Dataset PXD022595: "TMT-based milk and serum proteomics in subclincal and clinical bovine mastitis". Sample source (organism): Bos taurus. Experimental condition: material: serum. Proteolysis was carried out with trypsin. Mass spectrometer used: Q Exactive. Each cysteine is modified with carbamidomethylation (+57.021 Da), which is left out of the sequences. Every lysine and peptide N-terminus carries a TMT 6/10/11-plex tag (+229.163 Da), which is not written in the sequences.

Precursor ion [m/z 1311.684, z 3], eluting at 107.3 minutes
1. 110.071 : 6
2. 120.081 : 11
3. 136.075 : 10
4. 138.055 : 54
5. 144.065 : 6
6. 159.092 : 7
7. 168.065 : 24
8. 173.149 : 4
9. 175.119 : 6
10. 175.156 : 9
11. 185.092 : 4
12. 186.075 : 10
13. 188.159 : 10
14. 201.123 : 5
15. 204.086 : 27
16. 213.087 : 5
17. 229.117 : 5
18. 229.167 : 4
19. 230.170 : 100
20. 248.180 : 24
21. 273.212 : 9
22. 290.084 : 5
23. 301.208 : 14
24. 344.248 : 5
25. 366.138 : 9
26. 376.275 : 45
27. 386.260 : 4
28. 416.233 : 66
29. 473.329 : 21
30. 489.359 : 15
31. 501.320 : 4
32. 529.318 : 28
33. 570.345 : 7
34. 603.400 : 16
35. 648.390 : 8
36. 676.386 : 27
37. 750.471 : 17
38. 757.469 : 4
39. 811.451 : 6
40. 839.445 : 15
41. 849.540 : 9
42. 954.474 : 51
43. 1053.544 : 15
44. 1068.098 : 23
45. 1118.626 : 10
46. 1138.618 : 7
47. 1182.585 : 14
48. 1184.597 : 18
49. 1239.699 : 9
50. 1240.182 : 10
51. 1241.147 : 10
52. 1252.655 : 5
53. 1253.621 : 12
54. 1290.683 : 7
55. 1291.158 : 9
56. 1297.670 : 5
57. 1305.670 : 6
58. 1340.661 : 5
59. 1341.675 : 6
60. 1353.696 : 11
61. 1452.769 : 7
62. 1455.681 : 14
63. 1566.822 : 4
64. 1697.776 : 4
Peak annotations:
376.275 y1 +K
489.359 y2 +L
603.400 y3 +N
750.471 y4 +F
849.540 y5 +V
1138.618 y7 +CE
1252.655 y8 +N
1353.696 y9 +T
1452.769 y10 +V
1068.098 y14(2+)
1118.626 y15(2+) +T
301.208 b1 +A
416.233 b2 +D
529.318 b3 +L
676.386 b4 +F
839.445 b5 +Y
954.474 b6 +D
1053.544 b7 +V
1182.585 b8 +E
1253.621 b9 +A
1340.661 b10 +S
1455.681 b11 +D
1184.597 b17(2+)
1241.147 b18(2+) +I
1290.683 b19(2+) +V
273.212 a1
501.320 a3
648.390 a4
811.451 a5
1305.670 precursor-H2O(3+)
201.123 internal VT
229.117 internal DL
570.345 internal PKD
120.081 F immonium
136.075 Y immonium
230.170 whole tag
1341.675 b10+i
Sequences that fit:
* ADLFYDVEASDLETPKDIVTNCEVFNLK 99%
Modified residues: only the fixed ones
Calculated mass: 3932.0374 Da
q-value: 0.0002
Neutral mass: 3932.030 Da
Residues whose order the peaks leave open: L12-E13, P15-D17, C22-E23